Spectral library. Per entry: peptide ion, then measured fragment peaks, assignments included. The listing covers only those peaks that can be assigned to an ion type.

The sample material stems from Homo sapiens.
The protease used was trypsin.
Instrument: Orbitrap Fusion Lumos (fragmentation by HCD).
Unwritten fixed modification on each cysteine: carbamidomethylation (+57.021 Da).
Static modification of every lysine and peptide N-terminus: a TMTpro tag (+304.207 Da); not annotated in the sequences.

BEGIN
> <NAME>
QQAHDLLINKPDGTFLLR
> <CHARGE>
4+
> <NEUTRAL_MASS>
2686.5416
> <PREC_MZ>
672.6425
mass=110.071, height=196 (immonium H)
mass=175.119, height=89 (y_1)
mass=253.093, height=62 (HD internal)
mass=305.214, height=68 (whole tag)
mass=385.218, height=135 (b_4++)
mass=433.273, height=112 (b_1)
mass=442.731, height=999 (b_5++)
mass=499.273, height=469 (b_6++)
mass=555.815, height=236 (b_7++)
mass=561.332, height=170 (b_2)
mass=590.689, height=94 (b_10+++)
mass=632.369, height=337 (b_3)
mass=675.907, height=75 (y_9++)
mass=706.425, height=286 (y_6)
mass=732.929, height=244 (y_10++)
mass=789.471, height=251 (y_11++)
mass=846.013, height=208 (y_12++)
mass=902.555, height=146 (y_13++)
mass=918.504, height=398 (y_8)
mass=960.068, height=143 (y_14++)
mass=1028.597, height=56 (y_15++)
END
Confidence in the match: 0.99

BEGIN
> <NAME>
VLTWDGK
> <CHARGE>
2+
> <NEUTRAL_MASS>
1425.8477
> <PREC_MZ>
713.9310
mass=305.214, height=437 (whole tag)
mass=376.288, height=361 (a_1)
mass=404.283, height=926 (b_1)
mass=451.320, height=498 (y_1)
mass=508.342, height=999 (y_2)
mass=517.367, height=462 (b_2)
mass=600.404, height=61 (b_3-H2O)
mass=618.415, height=342 (b_3)
mass=623.369, height=291 (y_3)
mass=804.492, height=53 (b_4)
mass=809.448, height=220 (y_4)
mass=910.496, height=228 (y_5)
mass=919.521, height=285 (b_5)
mass=1023.580, height=189 (y_6)
END
Confidence in the match: 0.99